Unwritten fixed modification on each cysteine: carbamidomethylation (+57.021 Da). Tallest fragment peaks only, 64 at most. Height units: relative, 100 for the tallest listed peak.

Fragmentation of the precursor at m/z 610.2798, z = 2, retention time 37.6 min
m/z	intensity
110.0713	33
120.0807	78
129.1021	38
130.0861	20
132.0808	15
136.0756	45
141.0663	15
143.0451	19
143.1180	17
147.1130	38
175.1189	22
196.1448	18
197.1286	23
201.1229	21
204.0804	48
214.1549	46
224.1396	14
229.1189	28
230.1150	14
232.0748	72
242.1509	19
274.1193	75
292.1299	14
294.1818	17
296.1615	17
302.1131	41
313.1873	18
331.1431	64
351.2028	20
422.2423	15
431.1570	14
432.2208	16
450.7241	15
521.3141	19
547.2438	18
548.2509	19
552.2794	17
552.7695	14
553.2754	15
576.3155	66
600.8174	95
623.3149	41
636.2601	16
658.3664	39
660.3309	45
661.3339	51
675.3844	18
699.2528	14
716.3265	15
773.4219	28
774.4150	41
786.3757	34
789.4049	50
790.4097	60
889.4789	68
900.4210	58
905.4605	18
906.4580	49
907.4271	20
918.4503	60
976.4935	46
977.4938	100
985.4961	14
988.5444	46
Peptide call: DWEMHVQFK
Confidence in the match: 99%
PTMs: none
Chemical formula: C56H78N14O15S
Explained intensity: 27%
Cleavages seen: 8 of 8
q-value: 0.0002
Residues whose order the peaks leave open: none
Fragment assignments: 110.07 -> imm(H), 120.08 -> imm(F), 129.10 -> y1-18, 130.09 -> y1-17, 147.11 -> y1, 274.12 -> a2, 294.18 -> y2, 302.11 -> b2, 422.24 -> y3, 431.16 -> b3, 450.72 -> y7-18^2, 521.31 -> y4, 552.77 -> y8^2, 553.28 -> y8^2+i, 658.37 -> y5, 699.25 -> b5, 789.40 -> y6, 918.45 -> y7
Probably co-isolated: QLAMILDEQR, charge 2, m/z 608.82; its peaks: 175.12 -> y1, 242.15 -> b2, 313.19 -> b3, 432.22 -> y3, 547.24 -> y4, 660.33 -> y5, 773.42 -> y6

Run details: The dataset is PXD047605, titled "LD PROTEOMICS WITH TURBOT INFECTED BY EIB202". Species of origin: Scophthalmus maximus. Sample conditions: material: liver lipid droplets; time: 48 hours post-injection; treatment: PBS injection (control). The sample was digested using trypsin. The peptide ions were fragmented by HCD; the mass spectrometer was Q Exactive HF.